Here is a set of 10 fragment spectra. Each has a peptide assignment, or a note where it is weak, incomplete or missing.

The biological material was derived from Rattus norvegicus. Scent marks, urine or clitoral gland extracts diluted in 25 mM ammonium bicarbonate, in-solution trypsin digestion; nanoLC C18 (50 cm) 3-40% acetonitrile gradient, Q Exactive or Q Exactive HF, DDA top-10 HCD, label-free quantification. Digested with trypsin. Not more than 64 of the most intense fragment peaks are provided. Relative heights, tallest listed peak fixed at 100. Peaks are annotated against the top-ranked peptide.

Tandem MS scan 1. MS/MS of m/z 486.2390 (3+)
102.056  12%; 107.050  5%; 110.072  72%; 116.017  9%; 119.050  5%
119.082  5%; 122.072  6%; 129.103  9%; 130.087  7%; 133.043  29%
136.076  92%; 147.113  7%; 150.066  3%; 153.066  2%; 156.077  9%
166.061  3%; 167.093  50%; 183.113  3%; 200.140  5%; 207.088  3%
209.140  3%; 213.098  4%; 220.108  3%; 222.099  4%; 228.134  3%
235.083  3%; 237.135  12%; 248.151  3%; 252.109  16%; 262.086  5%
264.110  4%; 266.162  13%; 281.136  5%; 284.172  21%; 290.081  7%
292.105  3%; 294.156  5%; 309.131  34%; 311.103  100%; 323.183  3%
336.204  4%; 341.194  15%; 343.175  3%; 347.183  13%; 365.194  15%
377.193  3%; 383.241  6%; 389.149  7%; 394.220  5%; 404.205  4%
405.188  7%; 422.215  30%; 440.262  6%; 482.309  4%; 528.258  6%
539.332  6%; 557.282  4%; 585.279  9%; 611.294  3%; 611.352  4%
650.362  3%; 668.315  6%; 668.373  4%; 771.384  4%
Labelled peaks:
E immonium: 102.056
H immonium: 110.072
y1-H2O+: 129.103
y1-NH3+: 130.087
C(cam) immonium: 133.043
Y immonium: 136.076
y1+: 147.113
a1+: 167.093
internal NL-CO: 200.140
internal VH-CO: 209.140
internal NL: 228.134
internal VH: 237.135
internal TC(+57.02): 262.086
y2-H2O+: 266.162
a2+: 281.136
y2+: 284.172
internal C(+57.02)E: 290.081
b2-NH3+: 292.105
b2+: 309.131
internal VVH: 336.204
y6-H2O++: 377.193
y3+: 383.241
internal C(+57.02)EV: 389.149
a3+: 394.220
b3-H2O+: 404.205
b3-NH3+: 405.188
b3+: 422.215
y4+: 482.309
a4+: 557.282
b4+: 585.279
y5+: 611.352
b5-H2O+: 668.315
y6+: 771.384
Interpretation: (+57.02)-HNLYTC(+57.02)EVVHK (confidence 30%); alternatively H(+57.02)NLYTC(+57.02)EVVHK (confidence 30%); alternatively HNLYTC(+57.02)EVVH(+57.02)K (confidence 5%)

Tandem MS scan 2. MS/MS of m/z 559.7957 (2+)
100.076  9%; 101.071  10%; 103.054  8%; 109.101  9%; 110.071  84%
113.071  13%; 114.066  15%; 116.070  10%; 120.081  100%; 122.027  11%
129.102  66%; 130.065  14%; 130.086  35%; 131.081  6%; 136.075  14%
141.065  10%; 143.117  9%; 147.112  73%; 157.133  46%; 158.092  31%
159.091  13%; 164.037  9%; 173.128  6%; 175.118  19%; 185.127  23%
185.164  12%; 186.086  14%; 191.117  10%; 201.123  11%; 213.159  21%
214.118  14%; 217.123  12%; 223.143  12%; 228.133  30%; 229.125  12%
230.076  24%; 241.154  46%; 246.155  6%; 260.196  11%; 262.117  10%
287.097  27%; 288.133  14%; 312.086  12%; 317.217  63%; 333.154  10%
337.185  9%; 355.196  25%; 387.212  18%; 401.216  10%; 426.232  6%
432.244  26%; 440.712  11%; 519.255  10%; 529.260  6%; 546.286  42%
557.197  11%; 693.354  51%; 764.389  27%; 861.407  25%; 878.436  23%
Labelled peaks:
a1+: 100.076
F immonium: 120.081
y1-H2O+: 129.102
y1-NH3+: 130.086
y1+: 147.112
internal NA-CO: 158.092
internal NA: 186.086
a2+: 213.159
b2-H2O+: 223.143
internal IN: 228.133
internal ND: 230.076
b2+: 241.154
y2+: 260.196
internal FN: 262.117
internal NDG: 287.097
y3+: 317.217
internal NAF: 333.154
b3-H2O+: 337.185
b3+: 355.196
b4+: 426.232
y4+: 432.244
y5-NH3+: 529.260
y5+: 546.286
y6+: 693.354
y7+: 764.389
y8-NH3+: 861.407
y8+: 878.436
Interpretation: (+27.99)-VINAFNDGLK (confidence 85%)
Error: +0.1 ppm
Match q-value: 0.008

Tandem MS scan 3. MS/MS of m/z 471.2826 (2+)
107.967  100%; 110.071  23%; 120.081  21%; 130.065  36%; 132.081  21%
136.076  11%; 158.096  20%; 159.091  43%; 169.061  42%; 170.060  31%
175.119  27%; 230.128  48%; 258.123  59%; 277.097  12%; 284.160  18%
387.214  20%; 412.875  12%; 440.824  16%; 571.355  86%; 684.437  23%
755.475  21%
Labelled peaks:
W immonium: 159.091
y1+: 175.119
a2+: 230.128
b2+: 258.123
internal PSV: 284.160
y5+: 571.355
y6+: 684.437
y7+: 755.475
Interpretation: WAIPSVIR (confidence 99%)
Error: +1.3 ppm
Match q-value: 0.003
Termini: one end was not made by the enzyme

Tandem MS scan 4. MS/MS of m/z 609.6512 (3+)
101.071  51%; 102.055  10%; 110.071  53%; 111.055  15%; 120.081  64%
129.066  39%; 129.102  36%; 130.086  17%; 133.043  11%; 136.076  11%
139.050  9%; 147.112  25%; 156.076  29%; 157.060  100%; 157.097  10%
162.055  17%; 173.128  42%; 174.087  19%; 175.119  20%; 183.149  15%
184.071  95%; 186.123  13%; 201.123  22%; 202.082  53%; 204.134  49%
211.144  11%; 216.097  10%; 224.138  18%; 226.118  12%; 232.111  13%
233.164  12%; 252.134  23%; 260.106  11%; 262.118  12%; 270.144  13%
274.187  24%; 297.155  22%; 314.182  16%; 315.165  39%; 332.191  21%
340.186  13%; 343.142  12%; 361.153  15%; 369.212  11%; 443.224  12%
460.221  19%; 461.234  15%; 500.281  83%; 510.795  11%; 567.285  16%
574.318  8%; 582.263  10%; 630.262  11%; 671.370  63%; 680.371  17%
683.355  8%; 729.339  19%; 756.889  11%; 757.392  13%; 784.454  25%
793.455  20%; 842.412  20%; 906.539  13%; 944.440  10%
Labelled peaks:
Q immonium: 101.071
E immonium: 102.055
H immonium: 110.071
F immonium: 120.081
y1-H2O+: 129.102
y1-NH3+: 130.086
y1+: 147.112
internal SI-CO: 173.128
a2+: 174.087
internal LP-CO: 183.149
b2-H2O+: 184.071
y2-H2O+: 186.123
internal SI: 201.123
b2+: 202.082
y2+: 204.134
internal LP: 211.144
internal FN: 262.118
b3-H2O+: 297.155
y3-H2O+: 314.182
b3+: 315.165
y3+: 332.191
internal PLE: 340.186
y4-H2O+: 443.224
y4+: 461.234
y9++: 510.795
y5+: 574.318
y6+: 671.370
y13++: 683.355
y14++: 756.889
y14++ M+1: 757.392
y7+: 784.454
Interpretation: (+57.02)-GSIFNSGSHVLPLEQGK (confidence 75%)

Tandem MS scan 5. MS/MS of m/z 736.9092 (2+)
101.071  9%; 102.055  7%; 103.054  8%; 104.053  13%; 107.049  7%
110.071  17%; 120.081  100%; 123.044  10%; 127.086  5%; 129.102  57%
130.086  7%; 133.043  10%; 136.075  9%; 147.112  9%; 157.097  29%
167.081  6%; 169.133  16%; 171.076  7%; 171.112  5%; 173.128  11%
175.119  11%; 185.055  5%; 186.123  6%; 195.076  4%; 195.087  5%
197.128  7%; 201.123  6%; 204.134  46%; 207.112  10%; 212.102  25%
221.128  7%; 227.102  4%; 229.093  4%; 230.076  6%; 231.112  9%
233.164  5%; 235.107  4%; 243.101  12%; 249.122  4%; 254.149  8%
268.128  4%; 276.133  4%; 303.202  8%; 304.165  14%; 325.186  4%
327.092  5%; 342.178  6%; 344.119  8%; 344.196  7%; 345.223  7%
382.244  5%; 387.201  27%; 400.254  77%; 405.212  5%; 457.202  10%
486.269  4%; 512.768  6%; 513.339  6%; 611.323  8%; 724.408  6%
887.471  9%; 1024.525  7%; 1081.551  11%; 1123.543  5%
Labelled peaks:
F immonium: 120.081
a1+: 129.102
y1-NH3+: 130.086
y1+: 147.112
b1+: 157.097
internal PV-CO: 169.133
internal TV-CO: 173.128
y2-H2O+: 186.123
internal PV: 197.128
internal TV: 201.123
y2+: 204.134
internal FT-CO: 221.128
internal NN: 229.093
internal DN: 230.076
internal FT-H2O: 231.112
internal FT: 249.122
internal PVG: 254.149
y3+: 303.202
b2+: 304.165
internal NNL: 342.178
internal DNN: 344.119
y4-H2O+: 382.244
b3-H2O+: 387.201
y4+: 400.254
b3+: 405.212
internal DNNL: 457.202
b4-H2O+: 486.269
y5+: 513.339
Interpretation: (+43.01)-IFTVDNNLLPVGK (confidence 90%)
Error: +0.2 ppm
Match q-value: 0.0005

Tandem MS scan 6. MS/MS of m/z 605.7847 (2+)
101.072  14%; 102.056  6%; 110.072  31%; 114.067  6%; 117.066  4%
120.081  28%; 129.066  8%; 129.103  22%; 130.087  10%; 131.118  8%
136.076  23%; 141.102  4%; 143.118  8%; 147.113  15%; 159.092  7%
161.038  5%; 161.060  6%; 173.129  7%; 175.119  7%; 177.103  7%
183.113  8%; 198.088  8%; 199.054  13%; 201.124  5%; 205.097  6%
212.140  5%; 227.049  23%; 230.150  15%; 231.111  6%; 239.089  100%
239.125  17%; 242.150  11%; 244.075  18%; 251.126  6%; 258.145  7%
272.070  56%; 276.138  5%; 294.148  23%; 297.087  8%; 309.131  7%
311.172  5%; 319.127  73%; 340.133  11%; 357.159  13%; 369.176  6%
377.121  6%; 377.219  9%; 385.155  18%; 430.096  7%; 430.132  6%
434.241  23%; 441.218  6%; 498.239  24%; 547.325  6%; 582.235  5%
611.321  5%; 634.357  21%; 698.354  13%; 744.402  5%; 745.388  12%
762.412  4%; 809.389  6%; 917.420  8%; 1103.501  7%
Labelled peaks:
Q immonium: 101.072
F immonium: 120.081
y1-H2O+: 129.103
y1-NH3+: 130.087
y1+: 147.113
y2-CH4SO+: 230.150
a2+: 244.075
internal SLG: 258.145
b2+: 272.070
y2-H2O+: 276.138
y2+: 294.148
a3+: 357.159
y3-CH4SO+: 377.219
b3+: 385.155
y4-CH4SO+: 434.241
y3+: 441.218
y4+: 498.239
y5-CH4SO+: 547.325
b5-H2O+: 582.235
y5+: 611.321
y6-CH4SO+: 634.357
y6+: 698.354
y7-CH4SO+: 762.412
y7-NH3+: 809.389
b8+: 917.420
Interpretation: C(+57.02)Q(-17.03)LQSLGFM(+15.99)K (confidence 75%)

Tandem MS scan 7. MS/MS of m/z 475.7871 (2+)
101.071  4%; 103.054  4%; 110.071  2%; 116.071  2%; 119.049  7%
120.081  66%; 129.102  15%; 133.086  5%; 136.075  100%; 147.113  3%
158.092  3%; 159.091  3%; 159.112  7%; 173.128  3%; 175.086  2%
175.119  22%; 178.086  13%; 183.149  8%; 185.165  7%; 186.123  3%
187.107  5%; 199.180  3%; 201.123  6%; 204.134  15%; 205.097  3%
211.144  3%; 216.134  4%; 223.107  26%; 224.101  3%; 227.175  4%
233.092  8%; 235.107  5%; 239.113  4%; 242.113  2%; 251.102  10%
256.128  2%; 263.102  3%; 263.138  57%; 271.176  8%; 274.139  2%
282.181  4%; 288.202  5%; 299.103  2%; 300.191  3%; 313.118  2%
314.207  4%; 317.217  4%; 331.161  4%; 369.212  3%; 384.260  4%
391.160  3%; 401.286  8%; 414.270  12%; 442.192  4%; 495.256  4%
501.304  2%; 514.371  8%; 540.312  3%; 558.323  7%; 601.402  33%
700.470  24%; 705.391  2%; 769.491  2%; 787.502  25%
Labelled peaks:
Y immonium: 136.075
y1-NH3+: 158.092
internal SV-CO: 159.112
internal SL-CO: 173.128
y1+: 175.119
internal SV: 187.107
internal LL-CO: 199.180
internal SL: 201.123
a2+: 223.107
internal LL: 227.175
b2-H2O+: 233.092
b2+: 251.102
internal SVS-H2O: 256.128
y2-NH3+: 271.176
internal SVS: 274.139
internal VSL-H2O: 282.181
y2+: 288.202
internal VSL: 300.191
internal SLL: 314.207
y3-NH3+: 384.260
y3+: 401.286
y4+: 514.371
y5+: 601.402
y6+: 700.470
y7-H2O+: 769.491
y7+: 787.502
Interpretation: YSVSLLLR (confidence 99%)
Error: -0.0 ppm
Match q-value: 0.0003
Termini: one end was not made by the enzyme

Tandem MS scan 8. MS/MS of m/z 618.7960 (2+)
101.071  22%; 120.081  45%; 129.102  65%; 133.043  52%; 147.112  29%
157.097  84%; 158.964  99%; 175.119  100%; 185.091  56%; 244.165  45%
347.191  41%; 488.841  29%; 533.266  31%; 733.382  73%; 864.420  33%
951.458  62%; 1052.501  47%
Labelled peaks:
a2+: 157.097
y1+: 175.119
b2+: 185.091
y5+: 533.266
y7+: 733.382
y8+: 864.420
y9+: 951.458
y10+: 1052.501
Interpretation: SPTSMSISVGDR (confidence 99%)
Error: -3.4 ppm
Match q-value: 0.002
Termini: one end was not made by the enzyme

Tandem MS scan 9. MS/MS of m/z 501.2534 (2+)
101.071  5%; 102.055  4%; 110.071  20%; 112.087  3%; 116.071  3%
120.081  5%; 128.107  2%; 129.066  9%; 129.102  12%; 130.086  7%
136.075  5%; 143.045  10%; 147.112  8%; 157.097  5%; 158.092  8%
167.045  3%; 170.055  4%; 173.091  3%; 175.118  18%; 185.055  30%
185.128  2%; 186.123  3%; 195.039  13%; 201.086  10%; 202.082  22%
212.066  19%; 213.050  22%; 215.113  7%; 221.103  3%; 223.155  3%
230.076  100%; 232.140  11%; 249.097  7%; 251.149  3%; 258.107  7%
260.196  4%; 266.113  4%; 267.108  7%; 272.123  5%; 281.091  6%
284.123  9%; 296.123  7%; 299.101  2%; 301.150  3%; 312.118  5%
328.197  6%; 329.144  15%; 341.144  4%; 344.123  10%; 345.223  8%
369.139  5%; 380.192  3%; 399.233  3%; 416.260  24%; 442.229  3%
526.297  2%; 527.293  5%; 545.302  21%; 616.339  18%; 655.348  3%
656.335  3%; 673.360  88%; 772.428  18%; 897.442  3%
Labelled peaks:
internal GA-CO: 101.071
E immonium: 102.055
R-NH3 immonium: 112.087
internal GA: 129.066
internal VG-CO: 129.102
internal VG: 157.097
y1-NH3+: 158.092
internal AE-CO: 173.091
y1+: 175.118
internal AL: 185.128
internal AE: 201.086
a2+: 202.082
b2-H2O+: 212.066
b2-NH3+: 213.050
y2-NH3+: 215.113
b2+: 230.076
y2+: 232.140
internal GAE: 258.107
internal AEA: 272.123
a3+: 301.150
b3-NH3+: 312.118
y3-NH3+: 328.197
b3+: 329.144
y3+: 345.223
b4-NH3+: 369.139
y4-NH3+: 399.233
y4+: 416.260
y5-H2O+: 527.293
y5+: 545.302
y6+: 616.339
y7-H2O+: 655.348
y7-NH3+: 656.335
y7+: 673.360
y8+: 772.428
Interpretation: DNVGAEALGR (confidence 99%)
Error: -1.5 ppm
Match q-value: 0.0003
Termini: one end was not made by the enzyme

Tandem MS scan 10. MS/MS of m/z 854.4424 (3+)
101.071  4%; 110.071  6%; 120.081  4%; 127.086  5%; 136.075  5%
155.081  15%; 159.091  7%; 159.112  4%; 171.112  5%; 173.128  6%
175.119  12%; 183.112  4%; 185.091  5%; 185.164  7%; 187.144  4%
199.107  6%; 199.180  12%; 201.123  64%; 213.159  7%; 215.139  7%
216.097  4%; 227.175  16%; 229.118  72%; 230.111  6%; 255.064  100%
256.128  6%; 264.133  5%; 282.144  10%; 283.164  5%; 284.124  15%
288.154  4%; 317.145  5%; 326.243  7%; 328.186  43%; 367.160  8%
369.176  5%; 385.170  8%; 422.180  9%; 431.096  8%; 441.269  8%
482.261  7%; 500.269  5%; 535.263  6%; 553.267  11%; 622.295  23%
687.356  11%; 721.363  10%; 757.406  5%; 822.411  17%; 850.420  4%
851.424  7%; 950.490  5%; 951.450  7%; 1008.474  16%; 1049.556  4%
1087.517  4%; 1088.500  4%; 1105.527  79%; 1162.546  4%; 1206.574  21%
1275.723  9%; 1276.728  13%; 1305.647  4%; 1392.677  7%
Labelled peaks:
Q immonium: 101.071
internal PG-CO: 127.086
internal PG: 155.081
internal PT-CO: 171.112
y1+: 175.119
internal SP: 185.091
internal IV-CO: 185.164
internal LT-CO: 187.144
internal PT: 199.107
a2+: 201.123
internal IV: 213.159
internal LT: 215.139
internal QS: 216.097
b2+: 229.118
internal TQ: 230.111
internal TPG: 256.128
internal PGE: 284.124
internal SVT: 288.154
internal TQS: 317.145
internal IVL: 326.243
b3+: 328.186
internal TPGE: 385.170
y3+: 422.180
b4+: 441.269
internal PTTLS: 500.269
y4+: 535.263
y10++: 553.267
y5+: 622.295
y6+: 721.363
b7+: 757.406
y7+: 822.411
y8+: 951.450
y9+: 1008.474
y10-H2O+: 1087.517
y10-NH3+: 1088.500
y10+: 1105.527
y11+: 1206.574
y12+: 1305.647
y13+: 1392.677
Interpretation: DIVLTQSPTTLSVTPGETVSLSC(+57.02)R (confidence 99%)
Error: -0.0 ppm
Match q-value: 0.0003
Termini: one end was not made by the enzyme